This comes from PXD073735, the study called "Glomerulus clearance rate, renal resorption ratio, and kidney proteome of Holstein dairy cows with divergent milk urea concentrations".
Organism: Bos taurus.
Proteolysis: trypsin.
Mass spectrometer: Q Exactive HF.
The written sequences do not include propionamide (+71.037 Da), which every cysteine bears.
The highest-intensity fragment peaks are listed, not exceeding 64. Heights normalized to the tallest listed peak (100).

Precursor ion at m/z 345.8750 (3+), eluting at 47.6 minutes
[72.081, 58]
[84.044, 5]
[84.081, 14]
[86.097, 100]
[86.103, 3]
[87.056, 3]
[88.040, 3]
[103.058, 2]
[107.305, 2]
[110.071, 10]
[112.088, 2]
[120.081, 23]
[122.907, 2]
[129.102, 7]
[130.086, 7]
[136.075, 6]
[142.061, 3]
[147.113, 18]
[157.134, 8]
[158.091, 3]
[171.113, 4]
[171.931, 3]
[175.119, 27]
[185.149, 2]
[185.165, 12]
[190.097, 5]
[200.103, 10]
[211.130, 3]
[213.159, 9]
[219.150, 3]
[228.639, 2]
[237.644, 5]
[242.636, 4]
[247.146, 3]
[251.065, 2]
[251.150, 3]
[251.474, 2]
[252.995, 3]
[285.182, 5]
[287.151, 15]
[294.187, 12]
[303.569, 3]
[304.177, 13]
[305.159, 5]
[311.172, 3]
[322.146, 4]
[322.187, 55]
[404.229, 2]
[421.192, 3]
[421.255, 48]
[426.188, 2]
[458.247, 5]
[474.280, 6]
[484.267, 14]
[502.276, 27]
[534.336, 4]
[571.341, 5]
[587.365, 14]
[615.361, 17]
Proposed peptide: FRPTLVFR, 99%
Modified residues: none
Formula: C50H78N14O10
Theoretical neutral mass: 1034.6025 Da
Error: +0.6 ppm
Share of listed intensity explained: 72%
Bonds covered: 5 of 7
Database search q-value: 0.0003
Protein match: 4-aminobutyrate aminotransferase, mitochondrial (ABAT, Q9BGI0)
Location: 474-481
Organism: Bos taurus
Precursor neutral mass: 1034.603 Da
Residues the ladder does not order: F1-R2, P3-T4
Fragment annotation:
* 86.097 = imm(L/I)
* 72.081 = imm(V)
* 322.187 = y2
* 421.255 = y3
* 175.119 = y1
* 502.276 = b4
* 120.081 = imm(F)
* 615.361 = b5
* 287.151 = b2-NH3
* 587.365 = a5
* 484.267 = b4-H2O
* 304.177 = b2
* 185.165 = internal LV-CO
* 213.159 = internal LV
* 474.280 = a4
* 305.159 = y2-NH3
* 534.336 = y4
* 242.636 = b4-H2O++
* 219.150 = internal VF-CO
* 158.091 = y1-NH3
* 211.130 = y3++
* 247.146 = internal VF
* 404.229 = y3-NH3
* 112.088 = imm(R-NH3)